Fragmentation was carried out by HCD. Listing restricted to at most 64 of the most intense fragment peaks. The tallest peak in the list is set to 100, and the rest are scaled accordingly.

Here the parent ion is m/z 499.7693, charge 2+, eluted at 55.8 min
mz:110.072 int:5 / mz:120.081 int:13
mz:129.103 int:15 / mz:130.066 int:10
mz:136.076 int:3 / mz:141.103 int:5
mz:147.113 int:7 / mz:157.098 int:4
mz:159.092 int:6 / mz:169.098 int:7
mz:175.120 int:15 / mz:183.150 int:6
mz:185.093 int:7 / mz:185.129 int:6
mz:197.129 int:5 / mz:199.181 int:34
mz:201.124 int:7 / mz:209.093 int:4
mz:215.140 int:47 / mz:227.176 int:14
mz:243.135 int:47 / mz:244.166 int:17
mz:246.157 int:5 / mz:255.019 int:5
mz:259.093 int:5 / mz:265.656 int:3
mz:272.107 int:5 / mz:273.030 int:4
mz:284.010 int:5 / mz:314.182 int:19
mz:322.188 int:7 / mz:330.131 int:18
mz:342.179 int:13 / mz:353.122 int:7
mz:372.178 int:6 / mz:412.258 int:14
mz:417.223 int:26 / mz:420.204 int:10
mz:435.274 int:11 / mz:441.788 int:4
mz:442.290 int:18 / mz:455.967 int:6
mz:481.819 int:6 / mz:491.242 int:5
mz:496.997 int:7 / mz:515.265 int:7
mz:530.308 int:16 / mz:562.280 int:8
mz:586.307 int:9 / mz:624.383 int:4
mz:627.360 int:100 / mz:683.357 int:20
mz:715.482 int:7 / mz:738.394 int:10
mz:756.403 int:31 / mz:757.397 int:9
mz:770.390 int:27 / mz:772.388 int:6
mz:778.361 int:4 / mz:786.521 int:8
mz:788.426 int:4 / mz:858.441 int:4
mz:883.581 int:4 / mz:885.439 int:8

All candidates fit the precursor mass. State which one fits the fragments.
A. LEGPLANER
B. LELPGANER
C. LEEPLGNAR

Option C.

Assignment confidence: very high, 99%
Ion assignments:
y1	175.120
a2	215.140
b2	243.135
y2	246.157
int. EE	259.093
y5 2+	265.656
y6 2+	314.182
b3	372.178
y4	417.223
y5	530.308
y6	627.360
y7-H2O	738.394
y7	756.403
y8	885.439